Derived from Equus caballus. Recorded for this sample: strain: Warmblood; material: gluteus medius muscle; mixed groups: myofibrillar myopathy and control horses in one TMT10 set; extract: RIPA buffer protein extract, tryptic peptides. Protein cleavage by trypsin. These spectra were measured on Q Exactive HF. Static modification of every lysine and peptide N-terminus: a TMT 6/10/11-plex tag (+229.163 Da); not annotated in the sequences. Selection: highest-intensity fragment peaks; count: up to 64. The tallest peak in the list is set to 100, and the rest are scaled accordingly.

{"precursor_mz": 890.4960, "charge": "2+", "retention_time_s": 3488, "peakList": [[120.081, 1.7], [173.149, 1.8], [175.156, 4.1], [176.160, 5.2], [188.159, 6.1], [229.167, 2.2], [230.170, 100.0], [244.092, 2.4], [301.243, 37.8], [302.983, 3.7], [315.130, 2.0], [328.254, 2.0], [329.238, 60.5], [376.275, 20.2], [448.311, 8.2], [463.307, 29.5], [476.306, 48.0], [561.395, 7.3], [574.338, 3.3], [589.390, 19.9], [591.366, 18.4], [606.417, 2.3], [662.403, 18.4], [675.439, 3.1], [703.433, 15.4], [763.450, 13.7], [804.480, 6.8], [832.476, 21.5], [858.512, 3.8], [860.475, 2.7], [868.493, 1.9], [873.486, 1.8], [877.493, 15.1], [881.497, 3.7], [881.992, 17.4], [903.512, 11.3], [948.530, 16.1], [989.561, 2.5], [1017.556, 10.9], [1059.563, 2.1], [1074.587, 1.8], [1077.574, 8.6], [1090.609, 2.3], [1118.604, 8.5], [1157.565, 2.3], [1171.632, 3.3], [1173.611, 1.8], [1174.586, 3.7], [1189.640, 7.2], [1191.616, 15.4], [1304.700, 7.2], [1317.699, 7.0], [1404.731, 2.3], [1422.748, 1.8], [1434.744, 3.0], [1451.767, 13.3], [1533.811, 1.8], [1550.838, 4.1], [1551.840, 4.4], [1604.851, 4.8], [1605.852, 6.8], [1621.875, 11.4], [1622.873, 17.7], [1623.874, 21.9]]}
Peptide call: VFLNEANTAQSK, 99%
Modifications: only the fixed ones
Share of listed intensity explained: 84%
Cleavages seen: 11 of 11
Protein's organism: Equus caballus
Measured neutral mass: 1778.977 Da
Stretches of unproven order: none
Peak assignments: 376.275: y1; 463.307: y2; 591.366: y3; 662.403: y4; 763.450: y5; 877.493: y6; 948.530: y7; 1077.574: y8; 1191.616: y9; 1304.700: y10; 1451.767: y11; 329.238: b1; 476.306: b2; 589.390: b3; 703.433: b4; 832.476: b5; 903.512: b6; 1017.556: b7; 1118.604: b8; 1189.640: b9; 1317.699: b10; 1404.731: b11; 574.338: y3-NH3; 1059.563: y8-H2O; 1173.611: y9-H2O; 1174.586: y9-NH3; 1434.744: y11-NH3; 1171.632: b9-H2O; 301.243: a1; 448.311: a2; 561.395: a3; 675.439: a4; 804.480: a5; 989.561: a7; 1090.609: a8; 881.497: precursor-H2O^2; 881.992: precursor-NH3^2; 244.092: int. NE; 315.130: int. NEA; 120.081: immonium F; 230.170: tag ion